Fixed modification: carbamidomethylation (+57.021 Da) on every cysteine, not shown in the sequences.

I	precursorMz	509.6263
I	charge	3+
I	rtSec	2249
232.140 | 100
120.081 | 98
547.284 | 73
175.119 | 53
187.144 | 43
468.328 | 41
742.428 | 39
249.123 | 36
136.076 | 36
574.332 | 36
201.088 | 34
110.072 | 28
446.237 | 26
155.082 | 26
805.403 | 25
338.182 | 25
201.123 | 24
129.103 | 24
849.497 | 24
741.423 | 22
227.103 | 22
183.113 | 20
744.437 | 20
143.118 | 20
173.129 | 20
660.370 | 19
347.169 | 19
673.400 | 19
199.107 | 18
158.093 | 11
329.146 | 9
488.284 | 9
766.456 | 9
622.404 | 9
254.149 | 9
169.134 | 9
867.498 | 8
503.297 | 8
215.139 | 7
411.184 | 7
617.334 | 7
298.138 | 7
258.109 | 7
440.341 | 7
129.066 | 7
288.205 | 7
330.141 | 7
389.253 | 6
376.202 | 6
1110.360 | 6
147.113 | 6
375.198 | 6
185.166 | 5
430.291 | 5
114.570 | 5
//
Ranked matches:
* VRIVPGSGTITVN(deam)GR (80%)
* VRLVPGSGTITVN(deam)GR (20%)
The sequence fits with Ile and with Leu.
Observed mass: 1525.857 Da
Ion assignments (top candidate): y1 at 175.12 | y2 at 232.14 | y3 at 347.17 | y4 at 446.24 | y5 at 547.28 | y6 at 660.37 | b4 at 468.33 | b6 at 622.40 | b8 at 766.46 | b9 at 867.50 | y1-NH3 at 158.09 | y3-NH3 at 330.14 | b2-NH3^2+ at 120.08 | b9-H2O at 849.50 | PG internal at 155.08 | TV-CO internal at 173.13 | TV-H2O internal at 183.11 | TI-CO internal at 187.14 | TV internal at 201.12 | TI internal at 215.14 | VPG internal at 254.15

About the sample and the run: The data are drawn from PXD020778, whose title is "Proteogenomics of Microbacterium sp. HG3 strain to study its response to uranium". The sample originates from Microbacterium sp. Sample details: strain: HG3. The proteins underwent trypsin digestion. Source instrument: Q Exactive HF.